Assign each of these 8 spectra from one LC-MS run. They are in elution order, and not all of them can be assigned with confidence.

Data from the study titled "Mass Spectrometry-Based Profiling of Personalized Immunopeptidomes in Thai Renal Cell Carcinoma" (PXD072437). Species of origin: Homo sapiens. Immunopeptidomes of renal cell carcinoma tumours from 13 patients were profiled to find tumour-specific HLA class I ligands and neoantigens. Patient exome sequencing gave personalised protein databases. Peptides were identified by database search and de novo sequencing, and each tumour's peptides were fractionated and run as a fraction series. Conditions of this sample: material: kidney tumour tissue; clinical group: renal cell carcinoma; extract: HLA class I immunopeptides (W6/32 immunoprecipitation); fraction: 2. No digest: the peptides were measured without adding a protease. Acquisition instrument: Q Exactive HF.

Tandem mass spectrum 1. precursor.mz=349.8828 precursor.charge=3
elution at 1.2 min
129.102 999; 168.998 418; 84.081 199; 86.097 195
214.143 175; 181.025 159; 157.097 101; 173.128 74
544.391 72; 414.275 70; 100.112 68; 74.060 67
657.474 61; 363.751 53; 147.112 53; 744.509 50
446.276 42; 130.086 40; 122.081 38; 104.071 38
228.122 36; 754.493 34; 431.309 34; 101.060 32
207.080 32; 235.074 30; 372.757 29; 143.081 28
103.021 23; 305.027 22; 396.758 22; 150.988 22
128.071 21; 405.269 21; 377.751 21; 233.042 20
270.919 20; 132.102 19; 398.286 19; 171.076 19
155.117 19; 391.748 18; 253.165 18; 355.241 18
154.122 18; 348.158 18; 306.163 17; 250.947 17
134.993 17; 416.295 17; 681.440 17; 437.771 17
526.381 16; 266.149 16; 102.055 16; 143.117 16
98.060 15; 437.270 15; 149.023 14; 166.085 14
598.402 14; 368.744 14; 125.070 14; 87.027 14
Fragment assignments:
a2	129.102
K-NH3 immonium	84.081
L/I immonium	86.097
b2	157.097
y4	544.391
y7-CH4SO++	414.275
y1++	74.060
y5	657.474
y6-H2O++	363.751
y1	147.112
y6	744.509
y7++	446.276
y1-NH3	130.086
y3	431.309
M[Oxidation]S-CO internal	207.080
M[Oxidation]S internal	235.074
y6++	372.757
IRK internal	398.286
M[Oxidation]SL internal	348.158
y7-H2O++ isotope	437.771
y4-H2O	526.381
y7-H2O++	437.270
Putative peptide: GVM[Oxidation]SLIRKK, 99%
Modified residues: oxidation on M3; Calculated mass: 1046.6270 Da; Cleavages seen: 6 of 8; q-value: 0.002; Source protein: Chromodomain-helicase-DNA-binding protein 4 (CHD4, Q14839); Organism: Homo sapiens; Residues whose order the peaks leave open: G1-V2, R7-K8

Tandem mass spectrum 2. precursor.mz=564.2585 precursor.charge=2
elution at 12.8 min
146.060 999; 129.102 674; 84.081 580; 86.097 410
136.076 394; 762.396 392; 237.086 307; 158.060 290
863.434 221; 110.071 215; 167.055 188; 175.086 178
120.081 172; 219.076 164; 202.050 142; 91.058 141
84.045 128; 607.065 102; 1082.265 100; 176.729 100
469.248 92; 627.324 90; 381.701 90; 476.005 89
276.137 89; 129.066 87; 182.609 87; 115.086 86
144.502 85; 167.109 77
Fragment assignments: -
Putative peptide: unknown

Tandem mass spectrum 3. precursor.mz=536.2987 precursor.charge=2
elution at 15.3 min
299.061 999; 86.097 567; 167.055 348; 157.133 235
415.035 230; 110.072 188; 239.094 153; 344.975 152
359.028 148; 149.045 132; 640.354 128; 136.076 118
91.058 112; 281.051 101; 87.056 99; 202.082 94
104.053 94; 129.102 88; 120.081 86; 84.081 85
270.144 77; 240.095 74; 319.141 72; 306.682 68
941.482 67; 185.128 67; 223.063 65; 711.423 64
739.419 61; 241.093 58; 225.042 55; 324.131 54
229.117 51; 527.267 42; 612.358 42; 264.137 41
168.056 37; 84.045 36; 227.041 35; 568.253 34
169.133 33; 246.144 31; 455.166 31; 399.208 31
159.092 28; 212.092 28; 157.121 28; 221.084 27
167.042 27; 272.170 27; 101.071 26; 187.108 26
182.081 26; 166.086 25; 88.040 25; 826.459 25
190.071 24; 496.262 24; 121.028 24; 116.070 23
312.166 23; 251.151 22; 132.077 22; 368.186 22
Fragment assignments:
L/I immonium	86.097
b5	640.354
a1	87.056
a6	711.423
b6	739.419
y2-NH3	229.117
b4	527.267
a5	612.358
b4++	264.137
Q-NH3 immonium	84.045
y2	246.144
b3	399.208
Q immonium	101.071
b7	826.459
b5-NH3++	312.166
Putative peptide: NQRQLVSNL, 95%
Modified residues: none; Calculated mass: 1070.5833 Da; Cleavages seen: 5 of 8; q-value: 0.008; Source protein: Myosin-11 (MYH11, P35749); Organism: Homo sapiens; Residues whose order the peaks leave open: N1-R3, N8-L9

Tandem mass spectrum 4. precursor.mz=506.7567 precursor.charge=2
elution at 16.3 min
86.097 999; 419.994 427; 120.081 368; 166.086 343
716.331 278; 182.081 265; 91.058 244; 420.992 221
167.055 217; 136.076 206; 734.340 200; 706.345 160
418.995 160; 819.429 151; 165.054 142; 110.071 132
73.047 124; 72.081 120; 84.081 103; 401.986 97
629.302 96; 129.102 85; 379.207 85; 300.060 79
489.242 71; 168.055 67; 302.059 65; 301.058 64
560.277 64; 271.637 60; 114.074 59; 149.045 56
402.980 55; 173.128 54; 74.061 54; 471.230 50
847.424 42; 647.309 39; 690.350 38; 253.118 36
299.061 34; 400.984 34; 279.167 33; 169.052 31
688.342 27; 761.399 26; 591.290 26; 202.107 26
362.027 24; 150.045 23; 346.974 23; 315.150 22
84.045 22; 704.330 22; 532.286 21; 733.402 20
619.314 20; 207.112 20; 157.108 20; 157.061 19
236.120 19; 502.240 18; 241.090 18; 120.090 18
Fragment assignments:
L/I immonium	86.097
F immonium	120.081
y1	166.086
b8-H2O	716.331
b8	734.340
a8	706.345
a9	819.429
b7-H2O	629.302
b5	489.242
b6	560.277
b6-H2O++	271.637
b5-H2O	471.230
b9	847.424
b7	647.309
y2	279.167
b7-H2O++	315.150
a6	532.286
a7	619.314
b5-H2O++	236.120
Putative peptide: RSASSASSLF, 90%
Modified residues: none; Calculated mass: 1011.4985 Da; Cleavages seen: 5 of 9; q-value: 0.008; Source protein: Pumilio homolog 1 (PUM1, Q14671); Organism: Homo sapiens; Residues whose order the peaks leave open: R1-S5

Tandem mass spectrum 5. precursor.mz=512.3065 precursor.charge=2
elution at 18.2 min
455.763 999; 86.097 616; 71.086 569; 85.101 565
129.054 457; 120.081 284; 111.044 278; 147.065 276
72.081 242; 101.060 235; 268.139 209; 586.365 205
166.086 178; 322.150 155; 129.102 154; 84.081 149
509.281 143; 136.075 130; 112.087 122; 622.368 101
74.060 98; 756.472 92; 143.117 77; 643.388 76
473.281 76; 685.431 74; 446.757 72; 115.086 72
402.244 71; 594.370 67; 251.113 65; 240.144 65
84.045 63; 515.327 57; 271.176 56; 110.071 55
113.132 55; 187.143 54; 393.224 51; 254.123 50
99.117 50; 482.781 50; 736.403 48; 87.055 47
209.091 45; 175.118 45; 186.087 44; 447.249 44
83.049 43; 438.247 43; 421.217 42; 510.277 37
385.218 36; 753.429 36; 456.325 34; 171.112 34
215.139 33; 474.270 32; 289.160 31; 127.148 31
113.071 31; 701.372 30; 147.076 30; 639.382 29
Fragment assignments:
L/I immonium	86.097
V immonium	72.081
b2	268.139
y5	586.365
b3-NH3	322.150
b5	509.281
R-NH3 immonium	112.087
b6	622.368
y7	756.472
y6	685.431
b8++	446.757
y3	402.244
a6	594.370
b2-NH3	251.113
a2	240.144
a1	84.045
y4	515.327
y2-NH3	271.176
b7	736.403
N immonium	87.055
b4	438.247
b4-NH3	421.217
y3-NH3	385.218
Putative peptide: [Gln->pyro-Glu]-QRAVAINRL, 99%
Modified residues: cyclisation to pyroglutamate on the N-terminus; Calculated mass: 1022.5985 Da; Cleavages seen: 7 of 8; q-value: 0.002; Source protein: DNA-directed RNA polymerase III subunit RPC6 (POLR3F, Q9H1D9); Organism: Homo sapiens; Residues whose order the peaks leave open: Q1-R2

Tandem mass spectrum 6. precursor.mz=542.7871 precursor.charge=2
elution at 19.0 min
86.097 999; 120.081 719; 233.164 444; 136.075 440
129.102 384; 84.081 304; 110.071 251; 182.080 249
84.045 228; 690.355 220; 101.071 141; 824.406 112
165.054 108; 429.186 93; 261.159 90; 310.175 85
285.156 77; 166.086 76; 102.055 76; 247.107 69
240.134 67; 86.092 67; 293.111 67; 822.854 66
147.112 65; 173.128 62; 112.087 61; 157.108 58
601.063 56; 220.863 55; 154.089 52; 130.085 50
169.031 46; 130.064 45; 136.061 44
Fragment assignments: -
Putative peptide: no confident match

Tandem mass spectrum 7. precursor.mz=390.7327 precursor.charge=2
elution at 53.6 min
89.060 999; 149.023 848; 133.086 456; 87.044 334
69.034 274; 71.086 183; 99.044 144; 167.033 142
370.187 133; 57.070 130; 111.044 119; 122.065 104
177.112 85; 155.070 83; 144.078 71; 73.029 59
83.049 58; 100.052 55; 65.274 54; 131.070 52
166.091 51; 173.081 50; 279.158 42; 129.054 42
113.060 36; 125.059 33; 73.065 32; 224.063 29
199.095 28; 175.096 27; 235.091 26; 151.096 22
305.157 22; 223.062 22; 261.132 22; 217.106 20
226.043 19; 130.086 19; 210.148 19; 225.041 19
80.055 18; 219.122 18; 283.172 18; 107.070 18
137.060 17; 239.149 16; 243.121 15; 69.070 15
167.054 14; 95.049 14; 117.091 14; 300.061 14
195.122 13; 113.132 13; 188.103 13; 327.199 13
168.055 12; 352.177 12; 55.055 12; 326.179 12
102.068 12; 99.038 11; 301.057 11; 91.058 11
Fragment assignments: -
Putative peptide: unknown

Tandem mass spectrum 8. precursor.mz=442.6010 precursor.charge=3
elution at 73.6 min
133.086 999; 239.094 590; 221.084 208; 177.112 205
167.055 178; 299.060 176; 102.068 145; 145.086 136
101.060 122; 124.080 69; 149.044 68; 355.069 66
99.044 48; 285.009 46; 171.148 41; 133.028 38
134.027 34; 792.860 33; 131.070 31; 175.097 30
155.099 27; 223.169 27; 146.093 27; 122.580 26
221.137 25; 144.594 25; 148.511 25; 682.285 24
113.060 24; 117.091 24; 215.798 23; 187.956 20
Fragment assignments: -
Putative peptide: no confident match